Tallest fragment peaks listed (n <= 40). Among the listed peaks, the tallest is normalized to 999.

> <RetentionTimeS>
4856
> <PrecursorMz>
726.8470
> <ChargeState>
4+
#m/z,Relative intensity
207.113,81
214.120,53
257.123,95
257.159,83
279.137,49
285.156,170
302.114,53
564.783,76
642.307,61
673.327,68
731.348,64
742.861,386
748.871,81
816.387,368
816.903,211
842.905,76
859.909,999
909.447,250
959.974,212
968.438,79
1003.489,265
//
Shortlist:
- GVQQGQDWSTVSFSNRPQSAASSSHQK	high
Mods: none
Molecular formula: C121H186N40O44
Calculated mass: 2903.3547 Da
Error: +1.5 ppm
Cleavages seen: 9 of 26
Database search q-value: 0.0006
Neutral mass: 2903.359 Da
Annotation:
257.123,internal QQ
257.159,a_3
285.156,b_3
302.114,internal DW
673.327,y_6
731.348,y_20 3+
742.861,y_14 2+
816.387,y_15 2+
859.909,y_16 2+
909.447,y_17 2+
959.974,y_18 2+
968.438,b_9-H2O
1003.489,y_19 2+

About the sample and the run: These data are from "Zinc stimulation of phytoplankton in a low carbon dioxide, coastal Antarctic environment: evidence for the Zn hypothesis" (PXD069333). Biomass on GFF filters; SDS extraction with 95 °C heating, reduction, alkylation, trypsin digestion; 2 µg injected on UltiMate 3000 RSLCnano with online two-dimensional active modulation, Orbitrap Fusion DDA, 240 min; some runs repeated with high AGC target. Sample details: organism: marine phytoplankton community (marine metagenome); material: seawater particulate biomass on GFF filter; setting: coastal Antarctic surface ocean, shipboard incubation; treatment: iron + zinc. enzyme=trypsin. The peptides were measured on Orbitrap Fusion.